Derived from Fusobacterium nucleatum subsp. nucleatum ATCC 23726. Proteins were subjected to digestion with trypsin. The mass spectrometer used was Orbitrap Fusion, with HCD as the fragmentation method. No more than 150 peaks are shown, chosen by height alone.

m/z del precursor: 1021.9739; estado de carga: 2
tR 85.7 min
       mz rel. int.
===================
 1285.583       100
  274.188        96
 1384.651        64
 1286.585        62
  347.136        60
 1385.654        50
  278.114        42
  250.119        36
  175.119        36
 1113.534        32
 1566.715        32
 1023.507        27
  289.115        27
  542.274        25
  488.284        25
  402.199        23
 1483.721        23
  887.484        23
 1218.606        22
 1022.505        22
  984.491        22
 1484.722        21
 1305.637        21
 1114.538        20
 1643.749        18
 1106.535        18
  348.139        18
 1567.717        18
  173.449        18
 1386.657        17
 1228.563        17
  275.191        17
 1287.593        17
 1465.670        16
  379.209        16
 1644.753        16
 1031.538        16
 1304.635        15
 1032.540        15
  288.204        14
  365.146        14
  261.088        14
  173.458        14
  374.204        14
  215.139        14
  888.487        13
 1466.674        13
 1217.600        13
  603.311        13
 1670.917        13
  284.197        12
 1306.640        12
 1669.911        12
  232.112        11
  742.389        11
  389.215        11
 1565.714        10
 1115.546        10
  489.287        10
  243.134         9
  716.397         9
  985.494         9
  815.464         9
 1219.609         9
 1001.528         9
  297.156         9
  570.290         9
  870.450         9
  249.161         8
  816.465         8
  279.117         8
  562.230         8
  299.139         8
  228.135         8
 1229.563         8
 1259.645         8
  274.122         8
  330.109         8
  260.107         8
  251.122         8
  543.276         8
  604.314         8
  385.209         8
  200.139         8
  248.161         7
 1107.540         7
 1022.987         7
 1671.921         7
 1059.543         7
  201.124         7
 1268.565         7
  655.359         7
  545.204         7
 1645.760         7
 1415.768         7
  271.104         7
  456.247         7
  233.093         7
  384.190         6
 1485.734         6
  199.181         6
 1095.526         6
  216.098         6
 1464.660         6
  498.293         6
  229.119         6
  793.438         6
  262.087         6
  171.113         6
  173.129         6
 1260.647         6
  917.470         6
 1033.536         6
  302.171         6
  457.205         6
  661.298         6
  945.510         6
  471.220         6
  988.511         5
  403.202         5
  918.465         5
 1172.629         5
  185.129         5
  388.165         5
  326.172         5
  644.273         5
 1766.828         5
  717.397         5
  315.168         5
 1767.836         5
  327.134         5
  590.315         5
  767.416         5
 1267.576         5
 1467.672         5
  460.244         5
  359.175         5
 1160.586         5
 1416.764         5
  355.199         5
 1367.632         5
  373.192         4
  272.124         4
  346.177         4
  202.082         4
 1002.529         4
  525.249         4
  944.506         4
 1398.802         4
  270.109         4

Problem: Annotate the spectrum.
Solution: 175.12 = y1 +R; 274.19 = y2 +V; 389.22 = y3 +D; 488.28 = y4 +V; 603.31 = y5 +D; 716.40 = y6 +L; 815.46 = y7 +V; 944.51 = y8 +E; 1031.54 = y9 +S; 1160.59 = y10 +E; 1217.60 = y11 +G; 1304.64 = y12 +S; 1464.66 = y13 +C[Carbamidomethyl]; 1565.71 = y14 +T; 278.11 = b2 +NY; 365.15 = b3 +S; 260.11 = b2-H2O; 261.09 = b2-NH3; 347.14 = b3-H2O; 250.12 = a2; 302.17 = internal SIT; 251.12 = a2 isotope; 275.19 = y2 isotope; 279.12 = b2 isotope; 348.14 = b3-H2O isotope; 489.29 = y4 isotope; 604.31 = y5 isotope; 717.40 = y6 isotope; 816.47 = y7 isotope; 1032.54 = y9 isotope; 1033.54 = y9 2nd isotope; 1305.64 = y12 isotope; 1306.64 = y12 2nd isotope

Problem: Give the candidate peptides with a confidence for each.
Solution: NYSITC[Carbamidomethyl]SGESEVLDVDVR
How sure: confident, 99%

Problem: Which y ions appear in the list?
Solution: y1, y2, y3, y4, y5, y6, y7, y8, y9, y10, y11, y12, y13 and y14.